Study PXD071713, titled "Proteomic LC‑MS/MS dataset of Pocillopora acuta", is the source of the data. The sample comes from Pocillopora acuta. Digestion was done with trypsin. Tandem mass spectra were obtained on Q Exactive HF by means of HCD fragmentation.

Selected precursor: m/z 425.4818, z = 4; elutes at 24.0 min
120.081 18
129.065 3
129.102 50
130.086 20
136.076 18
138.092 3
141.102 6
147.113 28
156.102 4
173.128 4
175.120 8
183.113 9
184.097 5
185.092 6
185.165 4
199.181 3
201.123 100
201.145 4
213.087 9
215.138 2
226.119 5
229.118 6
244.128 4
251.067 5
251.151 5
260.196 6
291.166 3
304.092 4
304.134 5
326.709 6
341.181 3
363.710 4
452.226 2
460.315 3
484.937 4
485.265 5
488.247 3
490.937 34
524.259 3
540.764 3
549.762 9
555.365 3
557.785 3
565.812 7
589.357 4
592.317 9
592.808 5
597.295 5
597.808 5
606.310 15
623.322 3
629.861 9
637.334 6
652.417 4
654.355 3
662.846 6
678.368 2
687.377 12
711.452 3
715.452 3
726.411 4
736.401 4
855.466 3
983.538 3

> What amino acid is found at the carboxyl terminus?
K, that is, lysine.

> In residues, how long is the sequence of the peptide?
14 residues in total.

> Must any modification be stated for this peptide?
No, nothing to report.

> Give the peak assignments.
y(1) = 147.113 | y(2) = 260.196 | y(4) = 460.315 | y(5) = 589.357 | y(6) = 726.411 | y(6)++ = 363.710 | y(7) = 855.466 | y(8) = 983.538 | y(9)++ = 565.812 | y(10)++ = 629.861 | y(11)++ = 687.377 | y(12)+++ = 490.937 | b(2) = 229.118 | y(1)-H2O = 129.102 | y(1)-NH3 = 130.086 | y(11)-H2O++ = 678.368 | a(2) = 201.123 | int PD-CO = 185.092 | int PD = 213.087 | int DK = 244.128 | int PDK = 341.181 | int PDKF = 488.247 | imm F = 120.081

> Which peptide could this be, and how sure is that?
DLPDKFKEHESLIK
Conf.: 99%
Alternative assignments: nothing close

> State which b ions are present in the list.
b2.

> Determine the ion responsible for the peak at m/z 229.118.
Ion: b(2). m/z: 229.118. Corresponds to the first 2 residues (DL), charge 1+.

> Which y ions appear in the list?
y1, y2, y4, y5, y6, y7, y8, y9, y10, y11 and y12.